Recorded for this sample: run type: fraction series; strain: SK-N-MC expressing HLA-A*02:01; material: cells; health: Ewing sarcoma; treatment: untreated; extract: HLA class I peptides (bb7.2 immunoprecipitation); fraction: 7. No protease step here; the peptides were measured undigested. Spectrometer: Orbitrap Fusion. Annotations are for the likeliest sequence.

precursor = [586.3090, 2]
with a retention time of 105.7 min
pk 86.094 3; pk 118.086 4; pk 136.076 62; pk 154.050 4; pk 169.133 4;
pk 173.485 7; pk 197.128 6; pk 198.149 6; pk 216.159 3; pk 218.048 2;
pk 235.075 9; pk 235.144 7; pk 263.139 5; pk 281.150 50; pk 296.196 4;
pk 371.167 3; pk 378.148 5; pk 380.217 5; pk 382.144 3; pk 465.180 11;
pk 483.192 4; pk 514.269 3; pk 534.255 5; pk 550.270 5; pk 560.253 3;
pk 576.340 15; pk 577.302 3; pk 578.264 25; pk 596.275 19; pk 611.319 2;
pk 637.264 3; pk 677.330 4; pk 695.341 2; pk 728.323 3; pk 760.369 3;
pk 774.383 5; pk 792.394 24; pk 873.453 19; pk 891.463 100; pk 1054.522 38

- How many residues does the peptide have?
  Length: 10 residues.

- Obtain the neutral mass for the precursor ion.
  1170.603 Da, calculated as (m/z − 1.00728) × 2.

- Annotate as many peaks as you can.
  imm L/I 86.094, y1 118.086, imm Y 136.076, internal PV-CO 169.133, internal PV 197.128, b2 235.075, y2-H2O 263.139, y2 281.150, internal PVV 296.196, y3 380.217, b3 382.144, b4-H2O 465.180, b4 483.192, y5 576.340, prec-H2O++ 577.302, b5-H2O 578.264, b5 596.275, b7-H2O 774.383, b7 792.394, b8-H2O 873.453, b8 891.463, b9 1054.522

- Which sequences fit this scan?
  {"SM(+15.99)FTLPVVYV": "99%"}

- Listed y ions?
  y1, y2, y3 and y5.